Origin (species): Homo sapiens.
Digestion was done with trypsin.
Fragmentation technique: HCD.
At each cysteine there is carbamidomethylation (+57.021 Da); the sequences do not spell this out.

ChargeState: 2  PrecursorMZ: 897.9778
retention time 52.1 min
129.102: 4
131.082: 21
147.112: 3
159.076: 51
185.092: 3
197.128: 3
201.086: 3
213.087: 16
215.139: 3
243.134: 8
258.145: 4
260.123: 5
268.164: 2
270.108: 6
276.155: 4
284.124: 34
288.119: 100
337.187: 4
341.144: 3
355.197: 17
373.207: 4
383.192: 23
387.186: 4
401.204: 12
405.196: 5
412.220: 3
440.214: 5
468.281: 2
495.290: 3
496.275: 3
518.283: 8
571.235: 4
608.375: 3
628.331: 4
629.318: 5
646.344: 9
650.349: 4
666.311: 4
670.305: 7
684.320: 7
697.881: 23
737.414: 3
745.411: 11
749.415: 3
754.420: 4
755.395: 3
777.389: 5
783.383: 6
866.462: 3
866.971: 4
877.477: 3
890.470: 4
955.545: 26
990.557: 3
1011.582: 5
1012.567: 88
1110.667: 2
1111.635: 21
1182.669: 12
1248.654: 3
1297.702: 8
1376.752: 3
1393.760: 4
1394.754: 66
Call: SAELPDAVGPIVQLQ(+0.98)EK
Confidence in the match: 99%
Error: -0.0 ppm; Source protein: KH domain-containing RNA-binding protein QKI (QKI, Q96PU8); Position in protein: 69-85; Organism: Homo sapiens; Measured neutral mass: 1793.941 Da; Stretches of unproven order: S1-A2, P10-I11
Peaks accounted for:
- b3, 288.119
- y9, 1012.567
- y13, 1394.754
- b2, 159.076
- internal PDA, 284.124
- y8, 955.545
- b4-H2O, 383.192
- y13 2+, 697.881
- y10, 1111.635
- a2, 131.082
- internal PD, 213.087
- b4, 401.204
- y11, 1182.669
- y6, 745.411
- y5, 646.344
- y4, 518.283
- y12, 1297.702
- internal EL, 243.134
- b7, 684.320
- b3-H2O, 270.108
- b8, 783.383
- y5-NH3, 629.318
- a3, 260.123
- internal PDAVG, 440.214
- y3, 405.196
- y2-H2O, 258.145
- y3-H2O, 387.186
- b7-H2O, 666.311
- y1-H2O, 129.102
- a4, 373.207
- y14 2+, 754.420
- y5-H2O, 628.331
- y2, 276.155
- a8, 755.395
- internal AE, 201.086
- internal EL-CO, 215.139
- internal PD-CO, 185.092
- y13-H2O, 1376.752
- y1, 147.112
- internal GPI, 268.164